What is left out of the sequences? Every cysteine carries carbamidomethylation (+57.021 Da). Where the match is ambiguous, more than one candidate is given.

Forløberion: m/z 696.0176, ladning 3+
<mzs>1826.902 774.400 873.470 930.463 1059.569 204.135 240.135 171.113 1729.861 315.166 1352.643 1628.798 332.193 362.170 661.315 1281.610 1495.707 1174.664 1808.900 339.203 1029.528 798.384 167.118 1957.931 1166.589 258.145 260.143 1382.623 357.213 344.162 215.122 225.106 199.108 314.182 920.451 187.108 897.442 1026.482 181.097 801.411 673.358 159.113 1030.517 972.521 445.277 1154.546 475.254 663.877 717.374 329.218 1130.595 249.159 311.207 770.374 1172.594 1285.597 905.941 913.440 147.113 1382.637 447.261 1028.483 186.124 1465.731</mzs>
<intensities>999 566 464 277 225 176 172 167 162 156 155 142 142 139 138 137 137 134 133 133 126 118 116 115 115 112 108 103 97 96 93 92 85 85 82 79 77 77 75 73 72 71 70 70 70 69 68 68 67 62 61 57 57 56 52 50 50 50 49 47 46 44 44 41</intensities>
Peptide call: KMPTYLADHVEQNNLQGK, probability 99%
Chemical formula: C90H144N26O29S
Calculated monoisotopic mass: 2085.0313 Da
Share of listed intensity explained: 55%
Bond coverage: 16 of 17
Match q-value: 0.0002
Protein match: Acetyl-CoA hydrolase (BJF96_g8443, A0A2J8D1F5)
Location: 52-69
Ion assignments:
1826.902	y16
930.463	y8
204.135	y2
171.113	int(PT-CO)
1729.861	y15
315.166	y3-NH3
1352.643	y12
1628.798	y14
332.193	y3
362.170	int(PTY)
661.315	int(PTYLAD)
1281.610	y11
1808.900	y16-H2O
1029.528	y9
1957.931	y17
1166.589	y10
260.143	b2
344.162	int(PTY-H2O)
199.108	int(PT)
314.182	y3-H2O
920.451	b8
187.108	y2-NH3
181.097	int(PT-H2O)
801.411	y7
673.358	y6
445.277	y4
475.254	int(PTYL)
717.374	b6-NH3
913.440	y8-NH3
147.113	y1
186.124	y2-H2O
1465.731	y13

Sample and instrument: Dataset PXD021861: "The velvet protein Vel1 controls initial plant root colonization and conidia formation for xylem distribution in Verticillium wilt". The origin of the sample is Verticillium dahliae JR2. The sample: strain: JR2; material: mycelium; medium: potato dextrose medium; time: 72 h growth; extract: GFP-Trap affinity pull-down. The sample was digested using trypsin. Instrument used: Q Exactive HF. Charge deconvolution was applied to those fragments whose charge was readable.